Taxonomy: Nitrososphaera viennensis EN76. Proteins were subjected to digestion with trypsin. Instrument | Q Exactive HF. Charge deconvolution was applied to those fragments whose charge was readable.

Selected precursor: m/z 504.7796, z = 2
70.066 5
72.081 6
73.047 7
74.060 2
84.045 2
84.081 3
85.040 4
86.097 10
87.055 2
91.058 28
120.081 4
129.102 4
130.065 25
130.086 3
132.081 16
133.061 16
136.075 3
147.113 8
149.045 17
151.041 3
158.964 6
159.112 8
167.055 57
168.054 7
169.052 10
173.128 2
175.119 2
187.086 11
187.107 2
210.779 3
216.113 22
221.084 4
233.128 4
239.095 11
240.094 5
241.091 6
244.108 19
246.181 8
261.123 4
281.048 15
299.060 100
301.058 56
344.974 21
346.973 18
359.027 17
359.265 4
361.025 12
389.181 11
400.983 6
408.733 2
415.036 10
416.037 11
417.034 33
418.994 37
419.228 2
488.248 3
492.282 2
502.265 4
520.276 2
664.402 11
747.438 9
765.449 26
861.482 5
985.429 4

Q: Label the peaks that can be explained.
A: [(147.113, "y1"), (246.181, "y2"), (359.265, "y3"), (664.402, "y6"), (765.449, "y7"), (244.108, "b2"), (129.102, "y1-H2O"), (130.086, "y1-NH3"), (747.438, "y7-H2O"), (216.113, "a2"), (72.081, "imm. V"), (74.060, "imm. T"), (84.081, "imm. K-NH3"), (86.097, "imm. L/I"), (120.081, "imm. F")]

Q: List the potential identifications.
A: GWTGTFLVK
Conf.: 99%

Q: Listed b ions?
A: b2.

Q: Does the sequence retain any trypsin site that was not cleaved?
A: No missed cleavages.

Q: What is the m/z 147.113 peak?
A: The peak at m/z 147.113 comes from y1, that is, the last residue (K), charge 1+.

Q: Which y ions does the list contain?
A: y1, y2, y3, y6 and y7.